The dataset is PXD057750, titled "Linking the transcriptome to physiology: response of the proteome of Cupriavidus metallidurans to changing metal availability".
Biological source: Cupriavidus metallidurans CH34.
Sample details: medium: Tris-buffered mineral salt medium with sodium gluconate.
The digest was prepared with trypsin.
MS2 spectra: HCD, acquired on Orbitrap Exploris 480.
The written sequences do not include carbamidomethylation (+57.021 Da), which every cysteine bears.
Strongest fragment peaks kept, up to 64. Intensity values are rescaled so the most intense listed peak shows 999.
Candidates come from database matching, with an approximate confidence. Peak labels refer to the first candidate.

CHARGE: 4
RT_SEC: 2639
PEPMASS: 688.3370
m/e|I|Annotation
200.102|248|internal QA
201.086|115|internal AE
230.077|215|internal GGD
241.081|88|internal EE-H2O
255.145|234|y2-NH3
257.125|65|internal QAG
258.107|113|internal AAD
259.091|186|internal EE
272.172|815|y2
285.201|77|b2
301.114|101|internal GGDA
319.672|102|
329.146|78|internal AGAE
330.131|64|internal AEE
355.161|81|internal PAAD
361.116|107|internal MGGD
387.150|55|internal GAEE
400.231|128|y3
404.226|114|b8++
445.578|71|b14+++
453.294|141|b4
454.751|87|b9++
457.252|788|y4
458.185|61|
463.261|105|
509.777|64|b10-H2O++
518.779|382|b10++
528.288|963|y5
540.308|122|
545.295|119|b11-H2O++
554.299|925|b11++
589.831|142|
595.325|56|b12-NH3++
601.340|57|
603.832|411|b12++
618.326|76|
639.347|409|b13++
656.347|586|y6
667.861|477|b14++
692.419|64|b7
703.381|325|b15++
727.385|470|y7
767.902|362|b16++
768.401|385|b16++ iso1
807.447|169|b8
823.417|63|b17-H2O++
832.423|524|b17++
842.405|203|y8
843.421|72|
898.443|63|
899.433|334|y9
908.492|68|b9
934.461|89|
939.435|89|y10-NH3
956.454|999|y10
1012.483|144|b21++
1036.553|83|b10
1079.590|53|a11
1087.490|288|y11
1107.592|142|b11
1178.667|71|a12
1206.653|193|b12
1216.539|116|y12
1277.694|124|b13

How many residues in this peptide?
It contains 28 residues.

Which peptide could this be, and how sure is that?
RKPAPAADTQAVAGAEEMGGDAQAGQPR
Confidence in the match: secure
Other candidates: nothing close

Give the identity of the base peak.
The peak at m/z 956.454 is the ion y10, which here means the last 10 residues (GGDAQAGQPR), charge 1+.

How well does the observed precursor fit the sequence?
By calculation the m/z is 688.3373, which means an error of -0.5 ppm.

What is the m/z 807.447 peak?
mz=807.447; ion=b8; description=the first 8 residues (RKPAPAAD), charge 1+

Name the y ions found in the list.
y2, y3, y4, y5, y6, y7, y8, y9, y10, y11 and y12.